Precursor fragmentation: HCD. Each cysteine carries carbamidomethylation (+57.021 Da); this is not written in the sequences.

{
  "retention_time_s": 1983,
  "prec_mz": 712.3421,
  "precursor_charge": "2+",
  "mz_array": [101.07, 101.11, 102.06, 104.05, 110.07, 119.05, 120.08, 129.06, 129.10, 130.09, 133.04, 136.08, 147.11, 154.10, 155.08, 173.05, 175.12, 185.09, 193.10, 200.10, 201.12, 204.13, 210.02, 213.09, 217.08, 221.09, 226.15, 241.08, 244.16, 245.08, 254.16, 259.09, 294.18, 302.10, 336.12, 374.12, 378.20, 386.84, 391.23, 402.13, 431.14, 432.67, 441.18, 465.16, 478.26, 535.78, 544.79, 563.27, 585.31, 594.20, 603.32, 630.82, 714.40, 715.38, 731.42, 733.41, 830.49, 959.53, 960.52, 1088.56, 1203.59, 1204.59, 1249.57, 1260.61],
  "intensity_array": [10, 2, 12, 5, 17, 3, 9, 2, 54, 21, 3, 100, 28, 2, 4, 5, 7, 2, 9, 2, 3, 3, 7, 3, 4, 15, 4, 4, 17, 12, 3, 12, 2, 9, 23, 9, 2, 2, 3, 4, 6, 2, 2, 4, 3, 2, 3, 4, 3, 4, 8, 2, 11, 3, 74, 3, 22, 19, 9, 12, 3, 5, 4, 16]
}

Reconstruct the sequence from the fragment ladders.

The precursor ion at m/z 712.3421 carries charge 2+, so its neutral mass is 1422.670 Da.

y ladder (C-terminus first), start = water + proton (19.018):
y1 147.11: +128.09 = K
y2 294.18: +147.07 = F
y3 391.23: +97.05 = P
y4 478.26: +87.03 = S
y6 731.42: +253.16 = a mass that would fit P + R
y7 830.49: +99.07 = V
y8 959.53: +129.04 = E
y9 1088.56: +129.03 = E
y10 1203.59: +115.03 = D
y11 1260.61: +57.02 = G
From the last y ion to the intact peptide (MH+): 163.07 = Y

Beginning at a proton (1.007), read the b ions from the N-terminus:
b2 221.09: +220.08 = a mass that would fit G + Y
b3 336.12: +115.03 = D
b4 465.16: +129.04 = E
b5 594.20: +129.04 = E

Putting the steps together: YGDEEV(253.16 Da)SPFK. This is not a full sequence.

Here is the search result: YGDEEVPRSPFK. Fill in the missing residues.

PR accounts for the 253.16 gap (calc. 253.154).
Calculated mass 1422.678 Da; observed 1422.670 Da.

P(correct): 99%
Explained peaks:
| m/z | ion |
|---|---|
| 147.11 | y1 +K |
| 294.18 | y2 +F |
| 391.23 | y3 +P |
| 478.26 | y4 +S |
| 731.42 | y6 +PR |
| 830.49 | y7 +V |
| 959.53 | y8 +E |
| 1088.56 | y9 +E |
| 544.79 | y9^2 |
| 1203.59 | y10 +D |
| 1260.61 | y11 +G |
| 630.82 | y11^2 |
| 221.09 | b2 +YG |
| 336.12 | b3 +D |
| 465.16 | b4 +E |
| 594.20 | b5 +E |
| 129.10 | y1-18 |
| 130.09 | y1-17 |
| 714.40 | y6-17 |
| 535.78 | y9-18^2 |
| 193.10 | a2 |
| 173.05 | int(GD) |
| 185.09 | int(SP) |
| 217.08 | int(DE-28) |
| 241.08 | int(EE-18) |
| 245.08 | int(DE) |
| 254.16 | int(PR) |
| 259.09 | int(EE) |
| 302.10 | int(GDE) |
| 374.12 | int(DEE) |
| 431.14 | int(GDEE) |
| 585.31 | int(PRSPF) |
| 101.11 | imm. K |
| 102.06 | imm. E |
| 120.08 | imm. F |
| 136.08 | imm. Y |
| 1204.59 | y10 13C |